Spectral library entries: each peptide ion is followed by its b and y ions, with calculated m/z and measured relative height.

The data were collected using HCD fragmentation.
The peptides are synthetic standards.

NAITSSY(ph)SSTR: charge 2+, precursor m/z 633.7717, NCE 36
968.372 [1000] <y8>
867.324 [520] <y7>
186.087 [490] <b2>
299.171 [330] <b3>
1081.456 [210] <y9>
780.292 [200] <y6>
175.119 [80] <y1>
693.260 [80] <y5>
450.231 [60] <y4>
276.167 [30] <y2>
363.199 [30] <y3>
390.650 [20] <y6++>
400.219 [20] <b4>
434.166 [20] <y7++>
484.690 [10] <y8++>

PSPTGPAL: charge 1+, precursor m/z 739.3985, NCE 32
555.314 [1000] <y6>
300.192 [260] <y3>
357.213 [240] <y4>
642.346 [190] <y7>
440.214 [140] <b5>
383.193 [100] <b4>
185.092 [90] <b2>
458.261 [90] <y5>
608.304 [80] <b7>
282.145 [20] <b3>

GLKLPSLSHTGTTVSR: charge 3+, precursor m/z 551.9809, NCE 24
621.826 [1000] <y12++>
546.314 [590] <b11++>
678.367 [410] <y13++>
412.292 [280] <b4>
721.384 [130] <y7>
620.336 [120] <y6>
742.415 [110] <y14++>
517.803 [90] <b10++>
299.208 [60] <b3>
467.279 [60] <b9++>
171.113 [50] <b2>
429.725 [50] <y8++>
473.241 [30] <y9++>
573.299 [30] <y11++>
175.119 [20] <y1>
529.783 [20] <y10++>
563.315 [20] <y5>
796.493 [20] <b8>
858.443 [20] <y8>
945.475 [20] <y9>

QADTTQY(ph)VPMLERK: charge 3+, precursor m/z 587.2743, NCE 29
773.434 [1000] <y6>
387.221 [380] <y6++>
545.341 [140] <y4>
672.823 [140] <y10++>
676.381 [110] <y5>
872.502 [80] <y7>
200.103 [70] <b2>
432.257 [60] <y3>
558.270 [60] <y8++>
1115.532 [60] <y8>
303.214 [50] <y2>
888.313 [50] <b7>
622.299 [40] <y9++>
723.347 [40] <y11++>
780.860 [40] <y12++>
147.113 [30] <y1>
436.755 [30] <y7++>
273.174 [10] <y4++>
987.382 [10] <b8>

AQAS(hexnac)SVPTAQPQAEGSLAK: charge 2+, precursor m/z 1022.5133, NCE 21
1297.675 [1000] <y13>
900.479 [320] <y9>
1028.537 [130] <y10>
1099.574 [40] <y11>
1396.743 [40] <y14>
475.287 [30] <y5>
649.341 [30] <y13++>
742.391 [30] <y15++>
218.150 [20] <y2>
1200.622 [20] <y12>
200.103 [10] <b2>
271.140 [10] <b3>
675.367 [10] <y7>
698.875 [10] <y14++>
747.352 [10] <b6>
922.965 [10] <y17++>
1483.775 [10] <y15>

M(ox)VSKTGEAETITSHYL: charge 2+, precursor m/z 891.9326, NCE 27
826.385 [1000] <b15++>
744.854 [740] <b14++>
1321.627 [540] <y12>
620.307 [530] <b6>
768.881 [500] <y14++>
247.111 [470] <b2>
1220.579 [400] <y11>
432.224 [390] <y3>
519.256 [260] <y4>
1536.754 [260] <y14>
334.143 [240] <b3>
1034.515 [240] <y9>
1351.641 [240] <b13>
563.286 [220] <b5>
834.436 [200] <y7>
295.165 [180] <y2>
725.365 [180] <y13++>
733.388 [180] <y6>
1163.558 [170] <y10>
462.238 [150] <b4>
749.350 [150] <b7>
1264.609 [140] <b12>
525.742 [90] <b10++>
949.430 [90] <b9>
963.478 [90] <y8>
1449.722 [90] <y13>
632.808 [80] <b12++>
1050.477 [70] <b10>
820.387 [50] <b8>

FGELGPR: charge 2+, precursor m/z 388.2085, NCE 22
628.341 [1000] <y6>
329.193 [610] <y3>
442.277 [540] <y4>
571.320 [480] <y5>
205.097 [420] <b2>
334.140 [390] <b3>
447.224 [80] <b4>
272.172 [70] <y2>
175.119 [20] <y1>
504.245 [10] <b5>

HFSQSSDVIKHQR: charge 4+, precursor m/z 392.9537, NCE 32
440.236 [1000] <y3>
285.135 [850] <b2>
568.331 [730] <y4>
175.119 [520] <y1>
681.415 [440] <y5>
448.259 [310] <y7++>
303.178 [300] <y2>
341.211 [290] <y5++>
372.167 [240] <b3>
491.775 [210] <y8++>
390.746 [200] <y6++>
284.669 [170] <y4++>
500.225 [160] <b4>
220.622 [150] <y3++>
535.291 [110] <y9++>
260.833 [70] <y6+++>

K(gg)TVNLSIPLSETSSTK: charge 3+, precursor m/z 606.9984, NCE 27
475.245 [1000] <y9++>
949.484 [860] <y9>
757.420 [290] <b6>
870.504 [280] <b7>
852.431 [150] <y8>
670.388 [90] <b5>
379.214 [40] <b6++>
523.272 [40] <y5>
557.304 [40] <b4>
652.315 [40] <y6>
531.787 [30] <y10++>
422.225 [20] <y4>
443.261 [20] <b3>
1062.568 [20] <y10>
147.113 [10] <y1>
335.193 [10] <y3>

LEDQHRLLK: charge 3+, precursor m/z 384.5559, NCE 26
519.788 [1000] <y8++>
455.267 [600] <y7++>
147.113 [250] <y1>
397.753 [180] <y6++>
446.735 [150] <b7++>
666.441 [120] <y5>
390.193 [100] <b6++>
892.464 [100] <b7>
243.134 [80] <b2>
529.382 [80] <y4>
260.197 [50] <y2>
333.724 [50] <y5++>
779.379 [40] <b6>
373.281 [20] <y3>